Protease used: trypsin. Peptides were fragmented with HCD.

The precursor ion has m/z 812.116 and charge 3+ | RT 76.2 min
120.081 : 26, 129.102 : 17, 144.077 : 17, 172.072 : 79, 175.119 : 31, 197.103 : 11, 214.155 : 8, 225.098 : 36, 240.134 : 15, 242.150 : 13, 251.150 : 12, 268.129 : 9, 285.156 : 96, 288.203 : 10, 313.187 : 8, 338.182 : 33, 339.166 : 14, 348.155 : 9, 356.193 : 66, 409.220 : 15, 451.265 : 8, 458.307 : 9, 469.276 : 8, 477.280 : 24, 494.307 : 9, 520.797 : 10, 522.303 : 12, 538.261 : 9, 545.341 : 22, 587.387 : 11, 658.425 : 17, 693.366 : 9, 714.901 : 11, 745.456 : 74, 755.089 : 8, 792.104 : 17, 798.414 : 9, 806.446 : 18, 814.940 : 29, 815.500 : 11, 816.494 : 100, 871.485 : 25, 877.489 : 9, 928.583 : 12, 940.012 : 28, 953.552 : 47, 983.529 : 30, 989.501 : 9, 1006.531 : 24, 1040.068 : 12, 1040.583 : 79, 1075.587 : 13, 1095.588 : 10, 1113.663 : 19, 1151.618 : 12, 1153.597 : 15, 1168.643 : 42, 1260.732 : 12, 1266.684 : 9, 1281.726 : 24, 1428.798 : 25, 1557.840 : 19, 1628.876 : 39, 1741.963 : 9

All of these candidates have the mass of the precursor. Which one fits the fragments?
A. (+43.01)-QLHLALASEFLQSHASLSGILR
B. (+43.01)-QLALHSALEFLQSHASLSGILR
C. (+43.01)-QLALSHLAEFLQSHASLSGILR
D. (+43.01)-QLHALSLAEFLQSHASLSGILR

Answer: C
Matched b and y ions per candidate: 23 for A, 30 for B, 34 for C and 29 for D.

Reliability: 99%
Fragment ions: y1 (175.12) | y2 (288.20) | y4 (458.31) | y5 (545.34) | y6 (658.43) | y7 (745.46) | y8 (816.49) | y9 (953.55) | y9^2 (477.28) | y10 (1040.58) | y10^2 (520.80) | y11 (1168.64) | y12 (1281.73) | y13 (1428.80) | y13^2 (714.90) | y14 (1557.84) | y15 (1628.88) | y15^2 (814.94) | y16 (1741.96) | y16^2 (871.49) | y17^2 (940.01) | y18^2 (983.53) | y19^2 (1040.07) | y20^2 (1075.59) | y21^3 (755.09) | b1 (172.07) | b2 (285.16) | b3 (356.19) | b4 (469.28) | b6 (693.37) | b7 (806.45) | b8 (877.49) | b9 (1006.53) | b10 (1153.60) | b11 (1266.68) | y11-NH3 (1151.62) | b2-NH3 (268.13) | b3-H2O (338.18) | b3-NH3 (339.17) | b4-H2O (451.27) | b9-NH3 (989.50) | a1 (144.08) | internal SH-CO (197.10) | internal LQ-CO (214.16) | internal SH (225.10) | internal LQ (242.15) | internal HL (251.15) | internal AEF (348.16) | internal ALSH (409.22) | imm. F (120.08)